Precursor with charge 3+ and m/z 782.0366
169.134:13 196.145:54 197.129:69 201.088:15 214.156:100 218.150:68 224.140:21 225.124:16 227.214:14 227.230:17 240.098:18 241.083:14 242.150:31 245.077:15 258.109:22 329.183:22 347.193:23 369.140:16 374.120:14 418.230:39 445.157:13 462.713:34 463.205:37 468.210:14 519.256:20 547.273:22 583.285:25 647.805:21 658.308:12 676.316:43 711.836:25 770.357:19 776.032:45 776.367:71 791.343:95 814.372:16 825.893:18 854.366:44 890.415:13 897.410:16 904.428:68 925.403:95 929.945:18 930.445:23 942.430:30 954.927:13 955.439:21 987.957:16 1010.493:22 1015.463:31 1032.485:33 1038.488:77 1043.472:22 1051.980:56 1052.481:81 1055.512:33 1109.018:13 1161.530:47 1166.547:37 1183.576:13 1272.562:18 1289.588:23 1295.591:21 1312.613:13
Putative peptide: QIEDDRNALQEQLDEEAEAK
Probability: 99%
Molecular formula: C95H154N28O41
Explained intensity: 84%
Backbone bonds with an ion: 13 of 19
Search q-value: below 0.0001
Neutral mass: 2343.088 Da
Matched peaks: 201.088 [internal-EA] | 214.156 [a2] | 218.150 [y2] | 224.140 [b2-18] | 225.124 [b2-17] | 240.098 [internal-QE-18] | 242.150 [b2] | 245.077 [internal-ED] | 258.109 [internal-QE] | 329.183 [y3-18] | 347.193 [y3] | 374.120 [internal-DEE] | 418.230 [y4] | 445.157 [internal-DEEA] | 462.713 [b8-18^2+] | 463.205 [b8-17^2+] | 468.210 [b4-18] | 519.256 [b9-18^2+] | 547.273 [y5] | 583.285 [b10-18^2+] | 647.805 [b11-18^2+] | 658.308 [y6-18] | 676.316 [y6] | 711.836 [b12-18^2+] | 776.032 [precursor-18^3+] | 776.367 [precursor-17^3+] | 791.343 [y7] | 825.893 [b14-18^2+] | 854.366 [b7-17] | 890.415 [b15-18^2+] | 904.428 [y8] | 925.403 [b8-17] | 929.945 [y16^2+] | 930.445 [y16^2+ iso1] | 942.430 [b8] | 954.927 [b16-18^2+] | 1015.463 [y9-17] | 1032.485 [y9] | 1038.488 [b9-17] | 1043.472 [y18-17^2+] | 1051.980 [y18^2+] | 1052.481 [y18^2+ iso1] | 1055.512 [b9] | 1161.530 [y10] | 1166.547 [b10-17] | 1183.576 [b10] | 1272.562 [y11-17] | 1289.588 [y11] | 1295.591 [b11-17] | 1312.613 [b11]

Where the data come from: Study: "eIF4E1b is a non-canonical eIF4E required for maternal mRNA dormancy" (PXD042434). The sample material stems from Danio rerio. Digestion: trypsin. The experiment used HCD for fragmentation.